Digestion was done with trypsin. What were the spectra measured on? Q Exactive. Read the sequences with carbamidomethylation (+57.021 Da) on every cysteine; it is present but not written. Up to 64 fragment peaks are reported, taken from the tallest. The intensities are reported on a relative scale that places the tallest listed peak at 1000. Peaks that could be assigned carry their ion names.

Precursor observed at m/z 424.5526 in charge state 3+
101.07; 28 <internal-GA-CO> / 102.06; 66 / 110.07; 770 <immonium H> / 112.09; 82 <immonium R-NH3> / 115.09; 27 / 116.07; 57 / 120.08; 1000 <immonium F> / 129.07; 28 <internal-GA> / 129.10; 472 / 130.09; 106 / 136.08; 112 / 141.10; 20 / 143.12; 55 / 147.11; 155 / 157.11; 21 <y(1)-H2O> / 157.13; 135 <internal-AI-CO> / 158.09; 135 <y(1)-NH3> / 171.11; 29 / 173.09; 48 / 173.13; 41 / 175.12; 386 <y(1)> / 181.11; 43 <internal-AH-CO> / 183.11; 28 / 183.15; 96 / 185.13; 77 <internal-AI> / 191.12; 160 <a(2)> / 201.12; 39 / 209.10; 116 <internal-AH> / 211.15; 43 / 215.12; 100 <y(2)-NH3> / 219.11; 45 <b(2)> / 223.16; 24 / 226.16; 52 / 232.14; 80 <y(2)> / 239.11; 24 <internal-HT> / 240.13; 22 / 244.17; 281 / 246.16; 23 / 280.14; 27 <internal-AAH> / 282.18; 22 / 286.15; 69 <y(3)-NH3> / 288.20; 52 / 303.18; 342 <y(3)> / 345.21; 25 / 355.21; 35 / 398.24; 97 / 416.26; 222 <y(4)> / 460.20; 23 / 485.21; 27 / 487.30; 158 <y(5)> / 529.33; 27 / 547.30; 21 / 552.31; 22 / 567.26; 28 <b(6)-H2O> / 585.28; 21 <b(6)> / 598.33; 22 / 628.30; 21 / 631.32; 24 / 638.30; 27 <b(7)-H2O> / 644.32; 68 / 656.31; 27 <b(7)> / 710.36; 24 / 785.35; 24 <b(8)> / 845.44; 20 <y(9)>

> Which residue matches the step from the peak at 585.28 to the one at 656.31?
The residue mass of alanine (A) is 71.04, which matches the gap of 71.03.

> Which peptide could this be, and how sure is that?
1. FAAHTGAQ(deam)AIAGR: confident

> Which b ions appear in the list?
b2, b6, b7 and b8.

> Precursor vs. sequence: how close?
m/z (calc) = 424.5546; error = -4.6 ppm.

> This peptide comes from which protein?
Small ribosomal subunit protein uS11 (rps-0, Q01291), residues 92 to 104.